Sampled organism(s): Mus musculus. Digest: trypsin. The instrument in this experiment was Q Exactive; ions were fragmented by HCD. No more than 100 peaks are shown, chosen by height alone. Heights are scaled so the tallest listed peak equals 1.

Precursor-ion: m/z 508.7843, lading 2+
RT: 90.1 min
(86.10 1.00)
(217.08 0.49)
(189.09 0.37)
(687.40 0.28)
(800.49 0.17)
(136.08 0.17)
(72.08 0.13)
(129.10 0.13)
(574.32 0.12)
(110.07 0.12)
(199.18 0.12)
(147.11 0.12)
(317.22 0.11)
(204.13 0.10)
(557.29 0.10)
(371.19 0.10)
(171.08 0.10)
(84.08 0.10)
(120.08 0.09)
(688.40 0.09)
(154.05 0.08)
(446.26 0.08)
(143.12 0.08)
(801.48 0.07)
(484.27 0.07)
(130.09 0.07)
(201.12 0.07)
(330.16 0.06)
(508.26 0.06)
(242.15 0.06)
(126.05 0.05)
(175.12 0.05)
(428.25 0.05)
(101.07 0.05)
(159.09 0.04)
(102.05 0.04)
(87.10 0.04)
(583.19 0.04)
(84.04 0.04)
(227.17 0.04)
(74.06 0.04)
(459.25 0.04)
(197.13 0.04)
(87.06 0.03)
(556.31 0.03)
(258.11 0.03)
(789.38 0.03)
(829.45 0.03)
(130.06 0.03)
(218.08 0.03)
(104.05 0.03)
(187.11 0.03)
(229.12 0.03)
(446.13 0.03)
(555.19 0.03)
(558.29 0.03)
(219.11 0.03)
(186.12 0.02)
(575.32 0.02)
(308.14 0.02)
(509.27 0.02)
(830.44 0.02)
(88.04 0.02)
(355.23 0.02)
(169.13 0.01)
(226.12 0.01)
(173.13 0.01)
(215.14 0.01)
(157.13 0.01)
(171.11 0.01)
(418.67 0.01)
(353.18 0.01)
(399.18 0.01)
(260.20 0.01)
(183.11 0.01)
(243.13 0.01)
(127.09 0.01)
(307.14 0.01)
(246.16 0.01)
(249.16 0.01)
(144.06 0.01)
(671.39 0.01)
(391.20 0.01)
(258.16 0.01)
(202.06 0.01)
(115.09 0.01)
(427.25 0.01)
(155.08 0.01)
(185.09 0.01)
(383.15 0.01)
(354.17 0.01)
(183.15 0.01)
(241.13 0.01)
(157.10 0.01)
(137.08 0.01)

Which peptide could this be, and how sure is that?
SEILQELGK (99%)

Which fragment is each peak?
84.04 immonium E-H2O, 84.08 immonium K-NH3, 86.10 immonium L/I, 87.10 immonium L/I isotope, 101.07 immonium Q, 102.05 immonium E, 129.10 y1-H2O, 130.09 y1-NH3, 143.12 int. LG-CO, 147.11 y1, 171.11 int. LG, 186.12 y2-H2O, 187.11 y2-NH3, 189.09 a2, 199.18 int. IL-CO, 204.13 y2, 215.14 int. EI-CO, 217.08 b2, 218.08 b2 isotope, 227.17 int. IL, 242.15 int. LQ, 243.13 int. EI, 258.11 int. QE, 317.22 y3, 330.16 b3, 353.18 int. LQE-H2O, 355.23 int. ILQ, 371.19 int. LQE, 428.25 y4-H2O, 446.26 y4, 484.27 int. EILQ, 556.31 y5-H2O, 557.29 y5-NH3, 558.29 y5-NH3 isotope, 574.32 y5, 575.32 y5 isotope, 687.40 y6, 688.40 y6 isotope, 800.49 y7, 801.48 y7 isotope

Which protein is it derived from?
Glutaminase kidney isoform, mitochondrial (Gls, D3Z7P3), residues 77 to 85.